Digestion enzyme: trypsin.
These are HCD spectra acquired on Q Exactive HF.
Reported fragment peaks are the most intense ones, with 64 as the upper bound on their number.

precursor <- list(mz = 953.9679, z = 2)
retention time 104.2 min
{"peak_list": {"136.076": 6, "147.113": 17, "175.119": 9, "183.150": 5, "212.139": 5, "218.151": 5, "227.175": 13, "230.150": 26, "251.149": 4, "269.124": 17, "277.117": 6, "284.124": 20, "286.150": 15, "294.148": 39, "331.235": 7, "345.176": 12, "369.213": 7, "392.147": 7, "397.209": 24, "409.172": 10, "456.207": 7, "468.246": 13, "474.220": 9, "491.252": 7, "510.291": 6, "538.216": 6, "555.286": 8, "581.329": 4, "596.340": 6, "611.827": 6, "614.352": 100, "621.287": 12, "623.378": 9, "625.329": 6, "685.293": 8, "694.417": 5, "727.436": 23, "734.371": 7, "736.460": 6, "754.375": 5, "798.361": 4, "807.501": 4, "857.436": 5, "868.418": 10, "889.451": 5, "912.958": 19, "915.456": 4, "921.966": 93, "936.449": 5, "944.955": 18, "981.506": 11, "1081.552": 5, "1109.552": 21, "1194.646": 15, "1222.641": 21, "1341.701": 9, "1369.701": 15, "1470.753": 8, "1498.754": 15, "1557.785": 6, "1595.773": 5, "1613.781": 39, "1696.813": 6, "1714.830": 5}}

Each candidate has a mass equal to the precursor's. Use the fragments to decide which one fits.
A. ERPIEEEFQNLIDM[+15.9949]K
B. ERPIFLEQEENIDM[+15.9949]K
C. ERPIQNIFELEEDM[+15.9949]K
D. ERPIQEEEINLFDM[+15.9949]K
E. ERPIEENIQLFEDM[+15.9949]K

(E)

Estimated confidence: 99%
Matched peaks: {"y1+": 147.113, "y2+": 294.148, "y3+": 409.172, "y4+": 538.216, "y5+": 685.293, "y6+": 798.361, "y14++": 889.451, "b2+": 286.150, "b5+": 625.329, "b6+": 754.375, "b7+": 868.418, "b8+": 981.506, "b8++": 491.252, "b9+": 1109.552, "b9++": 555.286, "b10+": 1222.641, "b10++": 611.827, "b11+": 1369.701, "b12+": 1498.754, "b13+": 1613.781, "y2-CH4SO+": 230.150, "y2-NH3+": 277.117, "y3-CH4SO+": 345.176, "y3-NH3+": 392.147, "y4-CH4SO+": 474.220, "y5-CH4SO+": 621.287, "y6-CH4SO+": 734.371, "y13-CH4SO+": 1557.785, "b2-NH3+": 269.124, "b13-H2O+": 1595.773, "b14-CH4SO+": 1696.813, "a10+": 1194.646, "a12+": 1470.753, "precursor-CH4SO++": 921.966, "precursor-H2O++": 944.955}